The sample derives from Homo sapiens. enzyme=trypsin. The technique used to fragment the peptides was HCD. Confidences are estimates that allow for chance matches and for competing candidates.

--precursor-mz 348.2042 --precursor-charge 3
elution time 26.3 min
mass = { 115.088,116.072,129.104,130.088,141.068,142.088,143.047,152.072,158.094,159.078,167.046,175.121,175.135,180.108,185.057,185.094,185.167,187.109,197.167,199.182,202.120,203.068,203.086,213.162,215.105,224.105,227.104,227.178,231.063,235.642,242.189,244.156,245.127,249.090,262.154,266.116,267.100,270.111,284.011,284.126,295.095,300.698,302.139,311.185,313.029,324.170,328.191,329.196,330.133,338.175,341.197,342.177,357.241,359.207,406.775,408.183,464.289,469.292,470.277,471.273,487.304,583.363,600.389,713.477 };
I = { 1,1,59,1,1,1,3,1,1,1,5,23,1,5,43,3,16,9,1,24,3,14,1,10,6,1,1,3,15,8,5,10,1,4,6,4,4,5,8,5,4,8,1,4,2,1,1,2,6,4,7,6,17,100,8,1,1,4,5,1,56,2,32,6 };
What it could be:
1. DDVLIKPSR: 99%
Mods: none; Formula: C45H79N13O15; Calculated monoisotopic mass: 1041.5819 Da; Intensity explained: 70%; Cleavages seen: 8 of 8; Residues the ladder does not order: none
Marked peaks:
175.12,y1
262.15,y2
359.21,y3
180.11,y3(2+)
487.30,y4
244.16,y4(2+)
600.39,y5
300.70,y5(2+)
713.48,y6
357.24,y6(2+)
406.78,y7(2+)
464.29,y8(2+)
231.06,b2
330.13,b3
158.09,y1-NH3
245.13,y2-NH3
341.20,y3-H2O
342.18,y3-NH3
469.29,y4-H2O
470.28,y4-NH3
235.64,y4-NH3(2+)
583.36,y5-NH3
203.07,a2
302.14,a3
185.09,internal PS
185.17,internal VL-CO
187.11,internal DV-CO
199.18,internal LI-CO
213.16,internal VL
215.11,internal DV
227.18,internal LI
242.19,internal IK
328.19,internal DVL